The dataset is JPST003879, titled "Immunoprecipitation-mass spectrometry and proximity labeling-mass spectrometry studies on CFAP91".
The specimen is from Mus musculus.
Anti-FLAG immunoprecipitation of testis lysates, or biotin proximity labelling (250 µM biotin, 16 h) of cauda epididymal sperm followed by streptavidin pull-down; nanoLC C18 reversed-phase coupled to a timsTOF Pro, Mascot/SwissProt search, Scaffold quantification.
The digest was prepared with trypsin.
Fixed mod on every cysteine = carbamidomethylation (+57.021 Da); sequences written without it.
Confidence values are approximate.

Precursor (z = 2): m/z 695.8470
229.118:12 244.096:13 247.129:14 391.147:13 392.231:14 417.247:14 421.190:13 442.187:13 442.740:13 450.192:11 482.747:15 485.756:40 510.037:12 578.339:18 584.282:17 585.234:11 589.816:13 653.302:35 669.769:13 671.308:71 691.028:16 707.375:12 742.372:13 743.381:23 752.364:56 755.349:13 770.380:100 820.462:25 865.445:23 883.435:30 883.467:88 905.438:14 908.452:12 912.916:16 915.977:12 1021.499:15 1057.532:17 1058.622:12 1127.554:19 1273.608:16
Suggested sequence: HGIEFSVISSSEV (confidence 99%)
Chemical formula: C61H95N15O22
Matched intensity: 57%
Source protein: Saccharopine dehydrogenase-like oxidoreductase (Sccpdh, Q8R127)
Organism: Mus musculus
Precursor neutral mass: 1389.679 Da
Order taken from the database: H1-F5
Identified fragments:
y2-H2O	229.12
y2	247.13
int(SSSE)	391.15
y4	421.19
b9++	485.76
b5	584.28
b6-H2O	653.30
b6	671.31
b7-H2O	752.36
b7	770.38
b8-H2O	865.45
b8	883.47
b10	1057.53
b12	1273.61